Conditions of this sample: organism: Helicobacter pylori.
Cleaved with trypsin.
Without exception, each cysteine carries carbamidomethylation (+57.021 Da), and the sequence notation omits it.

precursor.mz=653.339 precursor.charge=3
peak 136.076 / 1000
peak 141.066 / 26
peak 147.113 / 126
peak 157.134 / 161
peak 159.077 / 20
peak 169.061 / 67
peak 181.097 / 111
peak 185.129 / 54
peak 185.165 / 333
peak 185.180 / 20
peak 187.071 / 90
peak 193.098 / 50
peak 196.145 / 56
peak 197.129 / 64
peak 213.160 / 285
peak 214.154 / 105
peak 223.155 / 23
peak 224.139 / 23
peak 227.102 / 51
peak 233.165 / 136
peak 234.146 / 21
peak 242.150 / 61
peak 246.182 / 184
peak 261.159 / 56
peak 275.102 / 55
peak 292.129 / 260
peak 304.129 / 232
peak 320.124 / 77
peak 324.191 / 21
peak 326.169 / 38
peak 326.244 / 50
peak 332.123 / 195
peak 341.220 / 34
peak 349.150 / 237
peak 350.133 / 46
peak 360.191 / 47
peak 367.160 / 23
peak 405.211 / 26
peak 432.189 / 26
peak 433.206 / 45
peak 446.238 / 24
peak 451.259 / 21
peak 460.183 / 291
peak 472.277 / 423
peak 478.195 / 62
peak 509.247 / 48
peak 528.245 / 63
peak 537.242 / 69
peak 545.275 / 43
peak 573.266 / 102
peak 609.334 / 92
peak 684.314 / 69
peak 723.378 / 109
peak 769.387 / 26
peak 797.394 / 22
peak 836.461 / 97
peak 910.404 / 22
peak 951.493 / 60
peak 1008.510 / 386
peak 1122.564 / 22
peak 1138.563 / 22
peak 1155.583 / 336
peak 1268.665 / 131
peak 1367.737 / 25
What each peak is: y1 (147.113); y2 (246.182); y4 (472.277); y5 (609.334); y6 (723.378); y7 (836.461); y8 (951.493); y9 (1008.510); y10 (1155.583); y11 (1268.665); y12 (1367.737); b2 (187.071); b3 (350.133); b4 (478.195); y10-17 (1138.563); b2-18 (169.061); b3-18 (332.123); b4-18 (460.183); b5-18 (573.266); a2 (159.077); internal IV-28 (185.165); internal IV (213.160); internal QI-28 (214.154); internal PE (227.102); internal LF-28 (233.165); internal QI (242.150); internal LF (261.159); internal YQ (292.129); internal FGD (320.124); internal PEV (326.169); internal IVL (326.244); internal QIV (341.220); internal GYQ (349.150); internal YQI (405.211); internal LFGD (433.206); Imm-Y (136.076)
Possible peptides:
1. EGYQIVLFGDINHPEVK | 0.99
Mods: none | Chemical formula: C90H136N22O27 | Theoretical neutral mass: 1956.9945 Da | Share of listed intensity explained: 80% | Bonds covered: 14 of 16 | Protein: 4-hydroxy-3-methylbut-2-enyl diphosphate reductase (ispH, P65185) | Residues: 108-124 | Taxon: Helicobacter pylori | Precursor neutral mass: 1956.995 Da